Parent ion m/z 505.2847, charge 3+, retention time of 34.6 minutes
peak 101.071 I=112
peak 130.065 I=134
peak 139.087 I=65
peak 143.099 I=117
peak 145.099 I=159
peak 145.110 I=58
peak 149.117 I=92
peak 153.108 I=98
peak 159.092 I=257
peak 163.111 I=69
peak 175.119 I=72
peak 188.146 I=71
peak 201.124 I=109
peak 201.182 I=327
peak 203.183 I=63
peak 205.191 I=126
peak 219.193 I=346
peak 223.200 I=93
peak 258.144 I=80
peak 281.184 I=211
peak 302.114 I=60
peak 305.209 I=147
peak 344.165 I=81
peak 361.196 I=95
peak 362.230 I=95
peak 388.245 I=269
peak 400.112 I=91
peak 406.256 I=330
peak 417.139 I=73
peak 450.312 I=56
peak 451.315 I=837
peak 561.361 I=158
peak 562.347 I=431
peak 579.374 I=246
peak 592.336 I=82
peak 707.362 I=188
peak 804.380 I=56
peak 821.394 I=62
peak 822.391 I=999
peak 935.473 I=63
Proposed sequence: [iTRAQ8plex]-TWDDLQK[iTRAQ8plex] - firm, 99%
Modified residues: an iTRAQ 8-plex tag on the N-terminus and an iTRAQ 8-plex tag on K7
Molecular formula: C54[13C]14H108N16[15N]2O20
Precursor error: -4.9 ppm
Bond coverage: 6 of 6
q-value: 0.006
Neutral mass: 1512.832 Da
Matched peaks: {"101.071": "immonium Q", "159.092": "immonium W", "302.114": "internal WD", "305.209": "intact tag", "406.256": "b1", "417.139": "internal WDD", "451.315": "y1", "561.361": "y2-H2O", "562.347": "y2-NH3", "579.374": "y2", "592.336": "b2", "707.362": "b3", "804.380": "b4-H2O", "822.391": "b4", "935.473": "b5"}

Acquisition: Organism of origin: Penaeus vannamei. Sample conditions: material: hepatopancreas; treatment: white spot syndrome virus infection; time: 12 h post infection. Cleavage enzyme: trypsin. The peptides were measured on Q Exactive HF.